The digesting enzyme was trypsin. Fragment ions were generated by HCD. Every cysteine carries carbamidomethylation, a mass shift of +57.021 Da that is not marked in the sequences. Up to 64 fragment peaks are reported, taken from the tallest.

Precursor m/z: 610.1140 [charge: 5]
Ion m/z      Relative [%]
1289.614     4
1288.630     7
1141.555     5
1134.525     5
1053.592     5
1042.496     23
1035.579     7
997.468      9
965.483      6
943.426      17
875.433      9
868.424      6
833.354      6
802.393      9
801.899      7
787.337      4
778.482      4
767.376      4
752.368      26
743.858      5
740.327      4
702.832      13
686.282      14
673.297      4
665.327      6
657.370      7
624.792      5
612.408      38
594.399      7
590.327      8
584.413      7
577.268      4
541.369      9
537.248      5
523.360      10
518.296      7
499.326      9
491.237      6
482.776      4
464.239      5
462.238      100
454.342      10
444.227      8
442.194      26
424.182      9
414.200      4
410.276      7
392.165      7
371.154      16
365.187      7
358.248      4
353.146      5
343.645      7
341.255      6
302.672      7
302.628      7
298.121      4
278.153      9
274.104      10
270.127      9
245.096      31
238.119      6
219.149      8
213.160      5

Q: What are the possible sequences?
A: KVIISAPSADAPM[Oxidation]FVVGVNHEKYDPSMK
ID confidence: 99%
Not ruled out: none in contention

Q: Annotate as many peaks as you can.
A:
int(VI): 213.160
int(PM[Oxidation]): 245.096
int(SAD): 274.104
y2: 278.153
b3: 341.255
y3: 365.187
int(PSAD): 371.154
int(PM[Oxidation]F): 392.165
int(PSADA): 442.194
y4-H2O: 444.227
b4: 454.342
y4: 462.238
b10-H2O^2+: 482.776
b11-H2O^2+: 518.296
b5-H2O: 523.360
b5: 541.369
y5: 577.268
a6: 584.413
b6-H2O: 594.399
b6: 612.408
y10^2+: 624.792
y17^3+: 665.327
y12^2+: 702.832
y6: 740.327
y13-NH3^2+: 743.858
y13^2+: 752.368
b8-H2O: 778.482
y14^2+: 801.899
y14^2+ 13C: 802.393
y7: 868.424
y15^2+: 875.433
y8: 997.468
b11-H2O: 1035.579
b11: 1053.592
y9: 1134.525

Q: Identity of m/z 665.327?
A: Ion: y17^3+. m/z: 665.327. Corresponds to the last 17 residues (PMFVVGVNHEKYDPSMK), charge 3+.

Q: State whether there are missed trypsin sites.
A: 2 missed: after K1 and K22.

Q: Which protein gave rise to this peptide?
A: Glyceraldehyde-3-phosphate dehydrogenase (EmuJ_000254600, A0A087W2E9), residues 117 to 144.

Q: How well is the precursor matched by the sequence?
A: The theoretical value, m/z 610.1133, yields a relative error of +1.1 ppm.